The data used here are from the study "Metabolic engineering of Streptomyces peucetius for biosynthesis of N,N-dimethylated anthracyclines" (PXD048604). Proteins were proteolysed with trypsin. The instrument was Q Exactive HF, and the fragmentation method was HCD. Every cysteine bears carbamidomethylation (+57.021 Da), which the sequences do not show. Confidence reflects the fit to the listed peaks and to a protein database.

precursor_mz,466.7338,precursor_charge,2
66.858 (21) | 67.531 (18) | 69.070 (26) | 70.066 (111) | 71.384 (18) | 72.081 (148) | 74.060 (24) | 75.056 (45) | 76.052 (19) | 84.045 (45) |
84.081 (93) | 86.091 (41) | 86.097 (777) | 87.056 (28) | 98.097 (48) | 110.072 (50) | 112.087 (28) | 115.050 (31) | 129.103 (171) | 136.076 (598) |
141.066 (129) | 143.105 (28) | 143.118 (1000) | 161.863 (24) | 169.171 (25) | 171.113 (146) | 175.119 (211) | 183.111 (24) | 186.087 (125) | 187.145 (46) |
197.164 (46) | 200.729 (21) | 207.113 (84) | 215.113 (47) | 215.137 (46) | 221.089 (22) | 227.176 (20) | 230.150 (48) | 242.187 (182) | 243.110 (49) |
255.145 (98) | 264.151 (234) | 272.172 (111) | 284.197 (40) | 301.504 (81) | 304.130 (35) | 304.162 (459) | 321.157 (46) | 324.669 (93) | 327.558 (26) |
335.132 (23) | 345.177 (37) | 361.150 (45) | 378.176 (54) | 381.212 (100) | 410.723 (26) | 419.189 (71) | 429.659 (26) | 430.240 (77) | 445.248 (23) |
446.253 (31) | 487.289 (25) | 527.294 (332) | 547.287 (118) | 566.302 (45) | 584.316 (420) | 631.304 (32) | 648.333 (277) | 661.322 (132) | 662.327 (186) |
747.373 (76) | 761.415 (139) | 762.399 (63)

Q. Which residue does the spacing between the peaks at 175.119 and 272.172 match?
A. The observed gap, 97.053, agrees with the residue mass of proline (P), 97.053.

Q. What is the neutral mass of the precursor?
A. From (m/z − 1.00728) × 2 we get 931.453 Da.

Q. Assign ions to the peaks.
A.
mz,ion
136.08,Imm-Y
584.32,y6
527.29,y5
264.15,y5 2+
175.12,y1
186.09,b3
272.17,y2
70.07,Imm-P
255.15,y2-NH3
430.24,y4
747.37,y7
566.30,y6-H2O
115.05,b2
112.09,Imm-R-NH3
87.06,a2
74.06,Imm-T

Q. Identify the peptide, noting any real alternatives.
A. GGAYGPGTPR
Certainty: very high, 99%
Other contenders: none found
Likely also present: GLITKDER (2+), giving b2 171.11, b3 284.20, y2 304.16, y3 419.19, y4 547.29, y5 648.33, y6 761.42